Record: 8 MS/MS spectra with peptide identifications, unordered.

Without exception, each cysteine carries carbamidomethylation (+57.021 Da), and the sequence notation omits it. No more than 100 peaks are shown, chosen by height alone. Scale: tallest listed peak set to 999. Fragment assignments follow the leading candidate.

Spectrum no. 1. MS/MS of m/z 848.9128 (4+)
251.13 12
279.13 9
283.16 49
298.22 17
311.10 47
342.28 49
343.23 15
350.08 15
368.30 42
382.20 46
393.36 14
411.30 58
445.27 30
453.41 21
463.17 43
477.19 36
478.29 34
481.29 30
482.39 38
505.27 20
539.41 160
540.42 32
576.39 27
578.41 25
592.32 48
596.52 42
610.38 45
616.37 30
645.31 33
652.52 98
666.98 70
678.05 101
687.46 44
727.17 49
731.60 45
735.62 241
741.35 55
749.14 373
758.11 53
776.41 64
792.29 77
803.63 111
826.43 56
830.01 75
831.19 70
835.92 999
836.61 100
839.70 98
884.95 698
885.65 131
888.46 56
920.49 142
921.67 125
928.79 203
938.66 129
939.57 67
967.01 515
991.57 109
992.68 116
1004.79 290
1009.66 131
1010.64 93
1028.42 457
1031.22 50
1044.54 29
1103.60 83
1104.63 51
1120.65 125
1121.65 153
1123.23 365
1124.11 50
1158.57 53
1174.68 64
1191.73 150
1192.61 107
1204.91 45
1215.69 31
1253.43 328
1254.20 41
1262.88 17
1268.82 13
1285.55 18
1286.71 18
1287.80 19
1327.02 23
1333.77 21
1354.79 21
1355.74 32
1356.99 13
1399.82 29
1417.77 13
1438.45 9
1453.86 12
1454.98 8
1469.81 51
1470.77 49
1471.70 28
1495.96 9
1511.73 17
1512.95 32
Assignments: 1469.81 (y13); 735.62 (y13++); 938.66 (y17++); 1123.23 (y22++); 749.14 (y22+++); 803.63 (y23+++ +Y); 1253.43 (y24++ +P); 835.92 (y24+++); 928.79 (y26+++ +MF); 1004.79 (y28+++ +LD); 1028.42 (y29+++ +A); 311.10 (b2 +FY); 382.20 (b3 +A); 610.38 (b5 +LD); 741.35 (b6 +M); 888.46 (b7 +F); 836.61 (b23+++); 368.30 (y3-NH3); 481.29 (y4-NH3); 477.19 (b4-H2O); 592.32 (b5-H2O); 283.16 (a2); 1120.65 (a9); 967.01 (y18++ or y27+++); 1470.77 (y13 isotope)
Best match: FYALDMFPYPSGAGLHVGHPEGYTATDIISR(+10) (good)

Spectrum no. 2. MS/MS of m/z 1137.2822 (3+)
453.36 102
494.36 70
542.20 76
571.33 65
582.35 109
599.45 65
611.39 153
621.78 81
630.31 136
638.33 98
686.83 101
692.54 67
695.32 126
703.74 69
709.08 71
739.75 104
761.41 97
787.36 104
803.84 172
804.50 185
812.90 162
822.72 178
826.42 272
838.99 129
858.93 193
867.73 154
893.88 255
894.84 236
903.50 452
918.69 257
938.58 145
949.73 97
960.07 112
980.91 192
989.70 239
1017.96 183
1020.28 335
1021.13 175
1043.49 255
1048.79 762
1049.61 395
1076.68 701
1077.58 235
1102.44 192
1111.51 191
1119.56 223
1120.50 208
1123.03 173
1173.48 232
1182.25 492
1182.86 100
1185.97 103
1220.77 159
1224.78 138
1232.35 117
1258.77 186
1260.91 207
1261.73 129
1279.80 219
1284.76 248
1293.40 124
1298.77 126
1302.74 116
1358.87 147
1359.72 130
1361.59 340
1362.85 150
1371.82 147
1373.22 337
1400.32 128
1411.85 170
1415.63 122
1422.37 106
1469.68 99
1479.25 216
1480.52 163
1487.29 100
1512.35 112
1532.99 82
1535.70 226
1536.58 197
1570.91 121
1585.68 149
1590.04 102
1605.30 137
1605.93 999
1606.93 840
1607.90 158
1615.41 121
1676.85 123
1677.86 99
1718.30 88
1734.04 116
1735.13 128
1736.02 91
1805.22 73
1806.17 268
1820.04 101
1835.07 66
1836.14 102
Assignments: 453.36 (y5); 582.35 (y6 +E); 695.32 (y7 +I); 826.42 (y8 +M); 989.70 (y9 +Y); 1076.68 (y10 +S); 1260.91 (y12 +LA); 1361.59 (y13 +T); 1605.93 (y15 +PF); 1835.07 (y18 +TGA); 1020.28 (y20++ +GF); 949.73 (b8); 1048.79 (b9 +V); 1258.77 (b11 +PL); 1371.82 (b12 +I); 686.83 (b12++); 1805.22 (b17); 903.50 (b17++); 838.99 (y16++ or b15++); 867.73 (y17++ or b16++); 1676.85 (y16 or b15); 1734.04 (y17 or b16); 1049.61 (b9 isotope); 1077.58 (y10 isotope); 1261.73 (y12 isotope); 1606.93 (y15 isotope)
Best match: LLTEEK(+8)LNVPLIGFTGAPFTLASYMIEGGPSK(+8) (firm)

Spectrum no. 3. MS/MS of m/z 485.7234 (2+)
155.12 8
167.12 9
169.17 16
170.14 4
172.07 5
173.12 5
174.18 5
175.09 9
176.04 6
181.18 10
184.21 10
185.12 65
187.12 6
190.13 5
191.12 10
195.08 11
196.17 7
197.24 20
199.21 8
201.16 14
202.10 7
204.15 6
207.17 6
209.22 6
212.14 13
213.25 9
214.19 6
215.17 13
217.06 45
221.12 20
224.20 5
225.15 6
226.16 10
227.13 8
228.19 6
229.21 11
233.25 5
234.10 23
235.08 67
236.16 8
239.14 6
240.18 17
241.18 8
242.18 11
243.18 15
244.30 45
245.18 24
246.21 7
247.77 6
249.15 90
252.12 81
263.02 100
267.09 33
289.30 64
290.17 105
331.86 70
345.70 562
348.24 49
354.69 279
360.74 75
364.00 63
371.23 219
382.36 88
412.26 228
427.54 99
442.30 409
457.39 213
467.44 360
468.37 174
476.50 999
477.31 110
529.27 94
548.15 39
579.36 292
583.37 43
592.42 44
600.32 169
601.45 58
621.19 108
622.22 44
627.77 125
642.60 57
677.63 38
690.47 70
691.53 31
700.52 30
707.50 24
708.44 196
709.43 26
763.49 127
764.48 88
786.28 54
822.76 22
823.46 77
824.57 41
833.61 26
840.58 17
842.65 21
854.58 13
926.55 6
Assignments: 185.12 (y1 +R(+10)); 371.23 (y2 +W); 442.30 (y3 +A); 579.36 (y4 +H); 290.17 (y4++); 708.44 (y5 +E); 354.69 (y5++); 823.46 (y6 +D); 412.26 (y6++); 263.02 (b2 +FD); 529.27 (b4 +EH); 600.32 (b5 +A); 786.28 (b6 +W); 690.47 (y5-H2O); 345.70 (y5-H2O++); 235.08 (a2); 476.50 (precursor-H2O++); 601.45 (b5 isotope); 691.53 (y5-H2O isotope); 709.43 (y5 isotope); 824.57 (y6 isotope)
Best match: FDEHAWR(+10) (firm)

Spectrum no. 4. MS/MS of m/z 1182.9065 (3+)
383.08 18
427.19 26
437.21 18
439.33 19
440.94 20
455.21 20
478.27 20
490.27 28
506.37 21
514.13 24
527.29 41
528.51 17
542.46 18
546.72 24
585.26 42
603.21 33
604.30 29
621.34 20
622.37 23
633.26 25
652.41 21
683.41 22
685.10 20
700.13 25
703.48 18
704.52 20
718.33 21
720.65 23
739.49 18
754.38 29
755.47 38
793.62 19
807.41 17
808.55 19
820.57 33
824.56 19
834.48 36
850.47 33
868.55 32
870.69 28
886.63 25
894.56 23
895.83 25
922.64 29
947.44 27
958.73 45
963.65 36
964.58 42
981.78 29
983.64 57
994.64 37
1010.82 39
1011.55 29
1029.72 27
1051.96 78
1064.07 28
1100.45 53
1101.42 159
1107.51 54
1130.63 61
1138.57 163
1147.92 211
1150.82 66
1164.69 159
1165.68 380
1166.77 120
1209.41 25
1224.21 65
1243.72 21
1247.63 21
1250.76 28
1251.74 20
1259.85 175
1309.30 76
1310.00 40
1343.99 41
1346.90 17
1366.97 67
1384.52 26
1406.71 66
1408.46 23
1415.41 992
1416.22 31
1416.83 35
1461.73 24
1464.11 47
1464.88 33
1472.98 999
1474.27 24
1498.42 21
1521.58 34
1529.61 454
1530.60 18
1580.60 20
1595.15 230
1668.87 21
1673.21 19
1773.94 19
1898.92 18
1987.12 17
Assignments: 1107.51 (y11); 1243.72 (y12 +K(+8)); 622.37 (y12++); 870.69 (y17++); 1987.12 (y19 +CS); 1101.42 (y21++ +VD); 1150.82 (y22++ +V); 1224.21 (y23++ +F); 1259.85 (y24++ +A); 1309.30 (y25++ +V); 1366.97 (y26++ +D); 1415.41 (y27++ +P); 1472.98 (y28++ +D); 1529.61 (y29++ +I); 1595.15 (y30++ +M); 490.27 (b5); 603.21 (b6 +I); 718.33 (b7 +D); 1100.45 (b11); 1247.63 (b12 +F); 585.26 (b6-H2O)
Best match: ASAEMIDPDVAFVVDCSPANDVK(+8)GNQPLSGELGK(+8) (good)

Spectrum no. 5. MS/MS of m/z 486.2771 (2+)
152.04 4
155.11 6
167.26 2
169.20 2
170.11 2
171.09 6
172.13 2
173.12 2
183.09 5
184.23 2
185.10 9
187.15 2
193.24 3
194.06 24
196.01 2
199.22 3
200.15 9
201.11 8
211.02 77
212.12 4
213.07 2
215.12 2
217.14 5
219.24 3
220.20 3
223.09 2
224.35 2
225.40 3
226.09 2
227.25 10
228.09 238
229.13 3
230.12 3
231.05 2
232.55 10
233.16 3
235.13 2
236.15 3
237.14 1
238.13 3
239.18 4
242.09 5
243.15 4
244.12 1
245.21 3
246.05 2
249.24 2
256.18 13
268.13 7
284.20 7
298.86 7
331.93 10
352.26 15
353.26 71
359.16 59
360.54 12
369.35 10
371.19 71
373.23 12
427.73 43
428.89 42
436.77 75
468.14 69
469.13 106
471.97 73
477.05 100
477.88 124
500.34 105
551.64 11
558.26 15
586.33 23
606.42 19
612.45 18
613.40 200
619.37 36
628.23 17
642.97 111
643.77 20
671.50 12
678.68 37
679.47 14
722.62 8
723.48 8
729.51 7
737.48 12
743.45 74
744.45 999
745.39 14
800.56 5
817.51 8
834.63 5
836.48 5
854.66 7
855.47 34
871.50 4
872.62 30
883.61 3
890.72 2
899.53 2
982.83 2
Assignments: 353.26 (y3 +PTK(+8)); 500.34 (y4 +F); 613.40 (y5 +I); 744.45 (y6 +M); 872.62 (y7 +Q); 436.77 (y7++); 228.09 (b2 +VQ); 359.16 (b3 +M); 619.37 (b5 +IF); 855.47 (y7-NH3); 427.73 (y7-H2O++); 211.02 (b2-NH3); 477.05 (precursor-H2O++); 745.39 (y6 isotope)
Best match: VQMIFPTK(+8) (firm)

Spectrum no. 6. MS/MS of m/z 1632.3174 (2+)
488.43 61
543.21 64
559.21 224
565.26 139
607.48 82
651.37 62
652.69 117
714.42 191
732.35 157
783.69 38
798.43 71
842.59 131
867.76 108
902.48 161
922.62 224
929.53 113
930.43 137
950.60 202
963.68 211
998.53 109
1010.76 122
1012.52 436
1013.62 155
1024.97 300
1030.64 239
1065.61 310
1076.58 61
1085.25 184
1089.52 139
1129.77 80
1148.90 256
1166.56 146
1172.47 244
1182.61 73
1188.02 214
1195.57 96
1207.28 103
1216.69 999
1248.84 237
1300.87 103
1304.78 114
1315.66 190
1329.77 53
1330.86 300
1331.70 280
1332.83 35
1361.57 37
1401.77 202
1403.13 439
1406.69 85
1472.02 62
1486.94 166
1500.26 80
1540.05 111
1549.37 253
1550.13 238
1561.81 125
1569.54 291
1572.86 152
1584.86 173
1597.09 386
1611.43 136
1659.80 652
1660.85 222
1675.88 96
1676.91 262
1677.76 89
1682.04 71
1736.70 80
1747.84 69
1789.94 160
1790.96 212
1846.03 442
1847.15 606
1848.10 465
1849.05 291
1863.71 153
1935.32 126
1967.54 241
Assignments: 559.21 (y5); 842.59 (y8 +GII); 929.53 (y9 +S); 1030.64 (y10 +T); 1129.77 (y11 +V); 1216.69 (y12 +S); 1330.86 (y13 +N); 1401.77 (y14 +A); 1676.91 (y16 +QF); 1789.94 (y17 +L); 1847.15 (y18 +G); 1304.78 (b13); 1012.52 (y10-H2O); 1329.77 (y26-H2O++); 1076.58 (b11-NH3); 1846.03 (b18-NH3); 1065.61 (a11); 1013.62 (y10-H2O isotope); 1331.70 (y13 isotope); 1677.76 (y16 isotope); 1790.96 (y17 isotope); 1848.10 (y18 isotope)
Best match: VQTGDSVFAMGNPLGLQFANSVTSGIISASER(+10) (good)

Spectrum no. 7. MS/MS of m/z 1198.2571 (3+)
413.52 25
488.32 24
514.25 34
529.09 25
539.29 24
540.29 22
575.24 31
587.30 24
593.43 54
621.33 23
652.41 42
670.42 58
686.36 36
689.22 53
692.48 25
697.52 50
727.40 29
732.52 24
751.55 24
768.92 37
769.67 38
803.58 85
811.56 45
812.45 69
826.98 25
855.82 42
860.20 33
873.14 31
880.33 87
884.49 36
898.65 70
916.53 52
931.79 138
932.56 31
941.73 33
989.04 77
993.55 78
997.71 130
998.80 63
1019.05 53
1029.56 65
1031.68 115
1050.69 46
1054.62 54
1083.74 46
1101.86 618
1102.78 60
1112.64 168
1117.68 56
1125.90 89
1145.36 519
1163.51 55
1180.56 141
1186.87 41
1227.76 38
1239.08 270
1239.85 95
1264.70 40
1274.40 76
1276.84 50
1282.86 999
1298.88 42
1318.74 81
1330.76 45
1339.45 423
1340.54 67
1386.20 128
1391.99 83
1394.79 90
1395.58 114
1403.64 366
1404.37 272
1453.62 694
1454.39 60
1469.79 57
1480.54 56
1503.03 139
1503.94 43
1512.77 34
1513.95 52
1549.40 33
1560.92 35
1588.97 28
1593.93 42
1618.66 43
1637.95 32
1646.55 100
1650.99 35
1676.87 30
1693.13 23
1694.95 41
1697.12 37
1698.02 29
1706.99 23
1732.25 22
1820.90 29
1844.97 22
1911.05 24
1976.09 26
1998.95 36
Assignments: 697.52 (y7); 812.45 (y8 +D); 997.71 (y10 +AN); 1112.64 (y11 +D); 1469.79 (y14 +EEV); 803.58 (y15++ +K(+8)); 1976.09 (y19); 1101.86 (y21++ +PE); 1145.36 (y22++ +S); 1239.08 (y24++ +ST); 1282.86 (y25++ +S); 1339.45 (y26++ +L); 1403.64 (y27++ +E); 1453.62 (y28++ +V); 1503.03 (y29++ +V); 1646.55 (y32++ +GDD); 1697.12 (y33++ +T); 916.53 (b9); 1029.56 (b10 +L); 1298.88 (b25++); 1588.97 (y15-NH3); 1394.79 (y27-H2O++); 1125.90 (y33-H2O+++); 670.42 (b7-H2O); 898.65 (b9-H2O); 998.80 (y10 isotope)
Best match: LSTGDDVVELSSTSPEIGTVK(+8)EEVDANDVEGGSLK(+8) (firm)

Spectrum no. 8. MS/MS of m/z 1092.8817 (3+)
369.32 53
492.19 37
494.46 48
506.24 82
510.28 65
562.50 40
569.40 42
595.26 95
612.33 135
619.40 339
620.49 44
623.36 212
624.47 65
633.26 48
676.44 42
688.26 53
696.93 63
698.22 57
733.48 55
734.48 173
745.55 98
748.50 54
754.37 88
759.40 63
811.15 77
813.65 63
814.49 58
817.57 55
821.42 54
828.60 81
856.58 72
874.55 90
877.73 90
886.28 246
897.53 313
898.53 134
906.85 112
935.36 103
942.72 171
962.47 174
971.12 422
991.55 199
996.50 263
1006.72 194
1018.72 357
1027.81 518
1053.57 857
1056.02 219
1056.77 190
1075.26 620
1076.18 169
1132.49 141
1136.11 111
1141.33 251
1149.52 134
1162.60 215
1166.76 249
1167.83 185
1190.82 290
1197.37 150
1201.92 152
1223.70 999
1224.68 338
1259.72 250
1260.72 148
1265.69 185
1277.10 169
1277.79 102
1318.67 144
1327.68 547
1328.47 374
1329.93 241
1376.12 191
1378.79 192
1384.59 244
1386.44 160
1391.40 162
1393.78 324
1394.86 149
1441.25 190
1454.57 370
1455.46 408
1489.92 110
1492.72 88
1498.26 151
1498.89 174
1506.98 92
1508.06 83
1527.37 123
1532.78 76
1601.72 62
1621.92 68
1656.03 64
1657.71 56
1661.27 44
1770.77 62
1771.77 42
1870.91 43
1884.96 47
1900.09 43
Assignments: 369.32 (y3 +SPR(+10)); 506.24 (y4 +H); 619.40 (y5 +I); 734.48 (y6 +D); 897.53 (y7 +Y); 996.50 (y8 +V); 1053.57 (y9 +G); 1166.76 (y10 +L); 1223.70 (y11 +G); 612.33 (y11++); 1393.78 (y13 +GI); 1506.98 (y14 +L); 754.37 (y14++); 1621.92 (y15 +D); 1006.72 (y18++ +INY); 1259.72 (y22++); 1327.68 (y23++ +K(+8)); 1384.59 (y24++ +I); 1441.25 (y25++ +L); 510.28 (b5); 623.36 (b6 +I); 759.40 (b7 +K(+8)); 874.55 (b8 +D); 1265.69 (b11 +FED); 633.26 (b11++); 1378.79 (b12 +I); 1492.72 (b13 +N); 828.60 (b14++ +Y); 1770.77 (b15 +D); 886.28 (b15++); 942.72 (b16++ +L); 971.12 (b17++ +G); 1027.81 (b18++ +I); 1056.02 (b19++ +G); 1141.33 (b21++ +LG); 1190.82 (b22++ +V); 1329.93 (b24++ +YD); 1386.44 (b25++ +I); 1454.57 (b26++ +H); 492.19 (b5-H2O); 856.58 (b8-H2O); 1318.67 (y23-H2O++ or y12-H2O); 1498.26 (y26++ or b27++); 620.49 (y5 isotope); 624.47 (b6 isotope); 898.53 (y7 isotope); 1167.83 (y10 isotope); 1224.68 (y11 isotope); 1394.86 (y13 isotope); 1508.06 (y14 isotope); 1771.77 (b15 isotope)
Best match: SHGDLIK(+8)DFEDINYDLGIGLGVYDIHSPR(+10) (firm)

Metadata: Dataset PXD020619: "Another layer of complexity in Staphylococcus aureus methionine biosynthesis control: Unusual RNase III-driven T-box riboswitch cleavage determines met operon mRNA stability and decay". Sample organism: Staphylococcus aureus subsp. aureus str. Newman. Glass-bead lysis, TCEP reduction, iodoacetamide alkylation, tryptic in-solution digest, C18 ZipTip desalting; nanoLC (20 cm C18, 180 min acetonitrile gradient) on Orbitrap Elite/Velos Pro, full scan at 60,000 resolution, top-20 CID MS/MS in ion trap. enzyme=trypsin. Low-resolution MS/MS; allow 0.5 m/z on fragment masses.